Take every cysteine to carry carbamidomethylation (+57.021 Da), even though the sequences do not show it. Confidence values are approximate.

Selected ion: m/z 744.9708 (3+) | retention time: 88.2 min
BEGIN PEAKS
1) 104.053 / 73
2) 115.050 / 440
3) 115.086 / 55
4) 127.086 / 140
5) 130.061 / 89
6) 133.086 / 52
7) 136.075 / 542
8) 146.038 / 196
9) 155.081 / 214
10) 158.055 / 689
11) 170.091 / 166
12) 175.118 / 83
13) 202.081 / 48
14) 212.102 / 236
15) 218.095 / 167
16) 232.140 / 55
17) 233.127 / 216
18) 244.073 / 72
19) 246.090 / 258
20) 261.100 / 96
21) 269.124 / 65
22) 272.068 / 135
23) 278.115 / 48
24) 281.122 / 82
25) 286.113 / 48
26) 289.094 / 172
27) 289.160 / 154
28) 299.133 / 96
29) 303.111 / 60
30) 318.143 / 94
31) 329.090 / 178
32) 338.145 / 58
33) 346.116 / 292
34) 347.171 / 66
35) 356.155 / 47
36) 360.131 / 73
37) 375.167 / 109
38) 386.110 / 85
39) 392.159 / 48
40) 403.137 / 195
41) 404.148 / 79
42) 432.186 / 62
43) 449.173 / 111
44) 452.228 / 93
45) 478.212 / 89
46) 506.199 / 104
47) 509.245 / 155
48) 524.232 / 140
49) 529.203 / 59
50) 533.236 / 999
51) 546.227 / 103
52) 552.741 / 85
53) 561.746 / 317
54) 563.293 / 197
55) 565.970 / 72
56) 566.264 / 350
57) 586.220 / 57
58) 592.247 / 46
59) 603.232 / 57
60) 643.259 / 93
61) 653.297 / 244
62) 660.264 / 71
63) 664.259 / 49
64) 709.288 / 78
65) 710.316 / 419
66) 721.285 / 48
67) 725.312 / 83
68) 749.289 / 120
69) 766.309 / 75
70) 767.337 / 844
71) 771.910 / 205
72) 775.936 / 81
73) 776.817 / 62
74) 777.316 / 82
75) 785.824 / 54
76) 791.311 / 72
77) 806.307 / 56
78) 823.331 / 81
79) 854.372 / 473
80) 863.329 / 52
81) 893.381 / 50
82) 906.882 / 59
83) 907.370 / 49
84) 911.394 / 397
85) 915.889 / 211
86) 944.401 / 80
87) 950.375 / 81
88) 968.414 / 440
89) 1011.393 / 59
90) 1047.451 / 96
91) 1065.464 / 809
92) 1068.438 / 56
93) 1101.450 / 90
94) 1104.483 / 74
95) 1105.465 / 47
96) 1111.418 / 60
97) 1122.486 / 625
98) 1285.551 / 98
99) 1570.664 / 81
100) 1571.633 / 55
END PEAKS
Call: [Carbamyl]-NMGGPYGGGNYGPGGSGGSGGYGGR (99%)
PTMs: carbamylation on the N-terminus; Chemical formula: C91H129N31O34S; Theoretical neutral mass: 2231.9039 Da; Precursor error: -6.0 ppm; Intensity explained: 77%; Species: Homo sapiens; Measured neutral mass: 2231.891 Da
Interpreted peaks: 175.118 (y1+ +R), 232.140 (y2+ +G), 289.160 (y3+ +G), 452.228 (y4+ +Y), 509.245 (y5+ +G), 566.264 (y6+ +G), 653.297 (y7+ +S), 710.316 (y8+ +G), 767.337 (y9+ +G), 854.372 (y10+ +S), 911.394 (y11+ +G), 968.414 (y12+ +G), 1065.464 (y13+ +P), 533.236 (y13++), 1122.486 (y14+ +G), 561.746 (y14++), 1285.551 (y15+ +Y), 1570.664 (y19+), 785.824 (y19++), 915.889 (y21++ +PY), 944.401 (y22++ +G), 158.055 (b1+ +[Carbamyl]-N), 289.094 (b2+ +M), 346.116 (b3+ +G), 403.137 (b4+ +G), 1111.418 (b11+), 318.143 (y7-H2O++), 375.167 (y9-H2O++), 893.381 (y11-H2O+), 1047.451 (y13-H2O+), 524.232 (y13-H2O++), 1104.483 (y14-H2O+), 1105.465 (y14-NH3+), 552.741 (y14-H2O++), 776.817 (y19-H2O++), 777.316 (y19-NH3++), 906.882 (y21-H2O++), 907.370 (y21-NH3++), 272.068 (b2-NH3+), 329.090 (b3-NH3+), 386.110 (b4-NH3+), 130.061 (a1+), 261.100 (a2+), 115.050 (internal GG), 127.086 (internal GP-CO), 155.081 (internal GP), 202.081 (internal GGS), 212.102 (internal GGP), 246.090 (internal MGG), 269.124 (internal GPGG), 286.113 (internal GGGN), 299.133 (internal PGGS), 356.155 (internal PGGSG), 432.186 (internal NYGP), 546.227 (internal PYGGGN), 104.053 (Imm-M), 136.075 (Imm-Y)

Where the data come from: The sample analysed here came from Homo sapiens. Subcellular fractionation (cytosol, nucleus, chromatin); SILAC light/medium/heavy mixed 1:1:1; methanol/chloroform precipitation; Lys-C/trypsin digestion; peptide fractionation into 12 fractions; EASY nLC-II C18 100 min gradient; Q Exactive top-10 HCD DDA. Sample details: material: cultured cells; method: SILAC triplex (light, medium, heavy), Q Exactive HCD DDA; mixed cell types: embryonic stem cells, embryonic stem cell-derived MSC, bone marrow-derived MSC; extract: chromatin-bound protein fraction; fraction: 10. The proteins were cleaved with trypsin. The fragments were produced by HCD.